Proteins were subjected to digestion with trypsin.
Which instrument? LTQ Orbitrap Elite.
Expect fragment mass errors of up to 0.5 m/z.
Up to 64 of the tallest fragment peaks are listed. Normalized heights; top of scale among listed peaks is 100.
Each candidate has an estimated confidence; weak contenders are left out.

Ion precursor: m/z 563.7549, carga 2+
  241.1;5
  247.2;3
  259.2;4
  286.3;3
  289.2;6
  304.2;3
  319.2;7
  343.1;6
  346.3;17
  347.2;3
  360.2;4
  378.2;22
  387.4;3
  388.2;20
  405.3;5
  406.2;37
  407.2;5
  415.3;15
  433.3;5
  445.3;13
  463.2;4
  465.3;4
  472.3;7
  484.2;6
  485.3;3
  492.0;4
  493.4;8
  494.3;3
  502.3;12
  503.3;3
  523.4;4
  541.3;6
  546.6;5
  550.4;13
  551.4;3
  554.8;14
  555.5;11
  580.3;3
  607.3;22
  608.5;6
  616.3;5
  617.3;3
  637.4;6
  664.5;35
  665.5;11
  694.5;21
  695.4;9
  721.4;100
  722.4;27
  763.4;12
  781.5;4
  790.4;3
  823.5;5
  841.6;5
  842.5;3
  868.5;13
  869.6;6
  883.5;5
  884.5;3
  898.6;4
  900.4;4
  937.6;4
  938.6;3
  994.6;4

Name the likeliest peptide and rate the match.
1) GGSGFGGGGFGGGR | firm, 99%

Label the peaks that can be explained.
241.1  b4-H2O
259.2  b4
289.2  y3
304.2  y7²⁺
346.3  y4
378.2  a5
388.2  b5-H2O
406.2  b5
407.2  b5 isotope
445.3  b6-H2O
493.4  y5
494.3  y5 isotope
502.3  b7-H2O
503.3  b7-H2O isotope
550.4  y6
551.4  y6 isotope
554.8  precursor-H2O²⁺
607.3  y7
608.5  y7 isotope
616.3  b9-H2O
617.3  b9-H2O isotope
664.5  y8
665.5  y8 isotope
721.4  y9
722.4  y9 isotope
763.4  b10-H2O
781.5  b10
868.5  y10
869.6  y10 isotope
994.6  y12-H2O

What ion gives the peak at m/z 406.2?
At m/z 406.2: b5, corresponding to the first 5 residues (GGSGF), charge 1+.

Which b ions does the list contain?
b4, b5 and b10.

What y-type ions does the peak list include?
y3, y4, y5, y6, y7, y8, y9 and y10.

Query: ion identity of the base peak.
The annotation at m/z 721.4 is y9, which stands for the last 9 residues (GGGGFGGGR), charge 1+.